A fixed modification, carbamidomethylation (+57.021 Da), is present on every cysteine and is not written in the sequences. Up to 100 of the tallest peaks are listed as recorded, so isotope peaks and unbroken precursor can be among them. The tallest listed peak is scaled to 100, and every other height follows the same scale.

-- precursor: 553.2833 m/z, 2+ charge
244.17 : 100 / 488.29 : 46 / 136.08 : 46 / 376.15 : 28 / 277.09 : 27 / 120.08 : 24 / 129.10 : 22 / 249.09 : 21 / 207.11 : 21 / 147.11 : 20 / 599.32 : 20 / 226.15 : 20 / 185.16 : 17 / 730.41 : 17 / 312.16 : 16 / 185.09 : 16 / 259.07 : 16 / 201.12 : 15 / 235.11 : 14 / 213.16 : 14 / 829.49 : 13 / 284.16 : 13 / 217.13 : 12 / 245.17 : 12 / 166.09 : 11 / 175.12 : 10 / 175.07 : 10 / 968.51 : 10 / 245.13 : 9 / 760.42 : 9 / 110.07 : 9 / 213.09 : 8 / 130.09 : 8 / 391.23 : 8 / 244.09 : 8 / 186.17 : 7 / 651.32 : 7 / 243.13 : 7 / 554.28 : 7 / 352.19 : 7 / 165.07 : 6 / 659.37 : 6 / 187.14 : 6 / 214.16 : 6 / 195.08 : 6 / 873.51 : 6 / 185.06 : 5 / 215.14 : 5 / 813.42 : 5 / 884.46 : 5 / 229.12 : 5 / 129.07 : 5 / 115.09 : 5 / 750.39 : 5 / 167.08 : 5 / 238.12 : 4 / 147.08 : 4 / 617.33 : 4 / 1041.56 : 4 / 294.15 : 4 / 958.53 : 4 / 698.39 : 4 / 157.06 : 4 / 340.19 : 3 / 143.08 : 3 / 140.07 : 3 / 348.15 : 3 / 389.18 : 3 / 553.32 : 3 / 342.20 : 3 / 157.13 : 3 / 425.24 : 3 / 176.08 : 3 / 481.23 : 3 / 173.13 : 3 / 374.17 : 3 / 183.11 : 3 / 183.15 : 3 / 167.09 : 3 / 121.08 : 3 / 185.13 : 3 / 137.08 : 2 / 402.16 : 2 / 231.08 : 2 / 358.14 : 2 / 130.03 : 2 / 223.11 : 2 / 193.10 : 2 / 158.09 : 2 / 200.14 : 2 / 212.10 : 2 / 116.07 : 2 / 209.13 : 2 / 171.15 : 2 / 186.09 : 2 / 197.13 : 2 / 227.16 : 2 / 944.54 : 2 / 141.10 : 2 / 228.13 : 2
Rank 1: M[Oxidation]EVIEPFPK
How sure: 99%
Runners-up: none close
Modifications: oxidation on M1
Chemical formula: C51H80N10O15S
Calculated mass: 1104.5525 Da
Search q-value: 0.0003
Order taken from the database: none
Ions assigned: 120.08 [immonium F], 121.08 [immonium F isotope], 129.10 [y1-H2O], 130.09 [y1-NH3], 147.11 [y1], 185.16 [internal-VI-CO], 201.12 [internal-EV-CO], 213.09 [b2-CH4SO], 213.16 [internal-VI], 215.14 [internal-IE-CO], 217.13 [internal-PF-CO], 226.15 [y2-H2O], 227.16 [y2-H2O isotope], 229.12 [internal-EV], 243.13 [internal-IE], 244.17 [y2], 245.13 [internal-PF], 245.17 [y2 isotope], 249.09 [a2], 259.07 [b2-H2O], 277.09 [b2], 312.16 [b3-CH4SO], 340.19 [internal-IEP], 342.20 [internal-EVI], 358.14 [b3-H2O], 374.17 [internal-EPF], 376.15 [b3], 391.23 [y3], 425.24 [b4-CH4SO], 488.29 [y4], 554.28 [b5-CH4SO], 599.32 [y5-H2O], 617.33 [y5], 730.41 [y6], 829.49 [y7], 958.53 [y8]

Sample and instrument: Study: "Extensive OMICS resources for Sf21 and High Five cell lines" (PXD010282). The study's record names Spodoptera frugiperda and Trichoplusia ni. Sample details: strain: Sf21; material: cells; extract: tryptic peptides, high pH reversed-phase prefractionated; method: MaxQuant Andromeda peak list, HCD FTMS. Protease used: trypsin. The software merged each recognised isotope cluster into one peak at charge 1.